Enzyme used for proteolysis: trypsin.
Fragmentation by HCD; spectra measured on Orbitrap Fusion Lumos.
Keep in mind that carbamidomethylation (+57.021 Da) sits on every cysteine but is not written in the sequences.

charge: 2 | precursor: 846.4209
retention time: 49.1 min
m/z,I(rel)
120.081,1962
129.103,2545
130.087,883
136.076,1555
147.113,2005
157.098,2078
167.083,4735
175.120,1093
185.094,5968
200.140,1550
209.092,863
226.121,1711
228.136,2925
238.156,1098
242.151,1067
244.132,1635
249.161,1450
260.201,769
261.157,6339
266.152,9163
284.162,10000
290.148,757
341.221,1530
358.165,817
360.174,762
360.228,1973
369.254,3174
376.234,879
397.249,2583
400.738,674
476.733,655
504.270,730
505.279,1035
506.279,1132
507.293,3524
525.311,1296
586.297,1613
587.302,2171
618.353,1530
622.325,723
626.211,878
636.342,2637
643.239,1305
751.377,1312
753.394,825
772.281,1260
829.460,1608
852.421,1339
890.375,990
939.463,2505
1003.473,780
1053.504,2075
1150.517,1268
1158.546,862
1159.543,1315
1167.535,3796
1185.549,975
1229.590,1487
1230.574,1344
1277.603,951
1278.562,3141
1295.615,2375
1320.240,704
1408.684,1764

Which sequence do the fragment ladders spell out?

Since the precursor at m/z 846.4209 has charge 2+, its neutral mass is 1690.827 Da.

y ions: C-terminus first, starting mass water plus a proton (19.018):
y1 147.113: +128.095 = K
y2 261.157: +114.044 = N
y3 360.228: +99.071 = V
y4 507.293: +147.065 = F
y5 636.342: +129.049 = E
y6 751.377: +115.035 = D
y7 852.421: +101.044 = T
y8 939.463: +87.042 = S
y9 1053.504: +114.041 = N
y10 1167.535: +114.031 = N
y12 1408.684: +241.149 = perhaps L/I + Q (order unknown)
Subtract the last y ion from the whole peptide (MH+): 283.15 = perhaps P + W (order unknown)

b series, N-terminal residue first, counted from a proton (1.007):
b2 185.094: +184.087 = perhaps P + S (order unknown)
b3 284.162: +99.068 = V
b4 397.249: +113.087 = L/I
b5 525.311: +128.062 = Q
b7 753.394: +228.083 = perhaps M + P, or N + N (order unknown)
b? 1185.549: +432.155 = a gap of unknown composition

Together the steps give <gap 184.087>VLQNNSTDEFVNK, with each open stretch written as its mass. L is written for L/I.

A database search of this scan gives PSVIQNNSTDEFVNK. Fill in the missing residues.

184.087: PS, 184.085 by calculation
Whole peptide: calculated 1690.816 Da, measured 1690.827.

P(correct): 99%
Annotated peaks: 284.162 [b3], 266.152 [b3-H2O], 261.157 [y2], 185.094 [b2], 167.083 [b2-H2O], 1167.535 [y10], 507.293 [y4], 369.254 [a4], 1278.562 [y11-NH3], 636.342 [y5], 397.249 [b4], 129.103 [y1-H2O], 939.463 [y8], 1295.615 [y11], 157.098 [a2], 1053.504 [y9], 147.113 [y1], 360.228 [y3], 120.081 [immonium F], 1408.684 [y12], 244.132 [y2-NH3], 341.221 [VIQ internal], 852.421 [y7], 751.377 [y6], 525.311 [b5], 1150.517 [y10-NH3], 242.151 [IQ internal], 1185.549 [b11], 1277.603 [y11-H2O], 130.087 [y1-NH3], 753.394 [b7], 622.325 [b6-NH3]